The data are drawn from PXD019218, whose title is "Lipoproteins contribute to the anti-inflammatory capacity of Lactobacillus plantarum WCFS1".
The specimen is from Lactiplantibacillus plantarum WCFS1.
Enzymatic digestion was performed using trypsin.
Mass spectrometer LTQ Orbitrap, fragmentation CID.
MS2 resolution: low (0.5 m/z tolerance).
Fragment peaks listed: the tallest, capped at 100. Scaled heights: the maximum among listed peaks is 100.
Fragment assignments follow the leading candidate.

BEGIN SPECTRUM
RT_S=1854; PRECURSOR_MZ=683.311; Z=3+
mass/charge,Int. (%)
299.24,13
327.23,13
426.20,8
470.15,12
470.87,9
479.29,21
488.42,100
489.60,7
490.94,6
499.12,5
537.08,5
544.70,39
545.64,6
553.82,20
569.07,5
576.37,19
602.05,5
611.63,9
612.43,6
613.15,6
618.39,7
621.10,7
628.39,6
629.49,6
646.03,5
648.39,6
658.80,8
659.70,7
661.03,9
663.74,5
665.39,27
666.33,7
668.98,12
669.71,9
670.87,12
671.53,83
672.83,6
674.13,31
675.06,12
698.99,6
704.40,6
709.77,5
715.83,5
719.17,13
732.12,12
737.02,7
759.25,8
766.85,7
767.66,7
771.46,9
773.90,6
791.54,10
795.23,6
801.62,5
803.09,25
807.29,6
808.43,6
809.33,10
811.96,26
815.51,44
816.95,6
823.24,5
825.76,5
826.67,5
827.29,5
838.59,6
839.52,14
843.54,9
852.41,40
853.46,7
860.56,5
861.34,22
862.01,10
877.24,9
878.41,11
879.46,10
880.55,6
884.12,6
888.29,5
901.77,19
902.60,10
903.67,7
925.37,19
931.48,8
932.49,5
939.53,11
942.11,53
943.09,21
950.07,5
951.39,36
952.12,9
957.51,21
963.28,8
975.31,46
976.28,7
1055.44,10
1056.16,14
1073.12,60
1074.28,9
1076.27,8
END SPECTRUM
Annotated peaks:
m/z 426.20: b3
m/z 488.42: y10^2+
m/z 553.82: y11^2+
m/z 618.39: y12^2+
m/z 719.17: y14^2+
m/z 795.23: b6-H2O
m/z 811.96: y15^2+
m/z 852.41: y16-H2O^2+
m/z 878.41: y9
m/z 901.77: b16^2+
m/z 951.39: b17^2+
m/z 975.31: y10
m/z 976.28: y10 isotope
m/z 1073.12: b8
m/z 1074.28: b8 isotope
Assignment: YYVWSNEMPSSQSDGAVK
Chance of being right: 0.99
Modifications: none
Chemical formula: C90H130N22O31S
Matched intensity: 30%
Source protein: Extracellular protein, cell-wall anchored (lp_2145, F9UQ85)
Protein positions: 310-327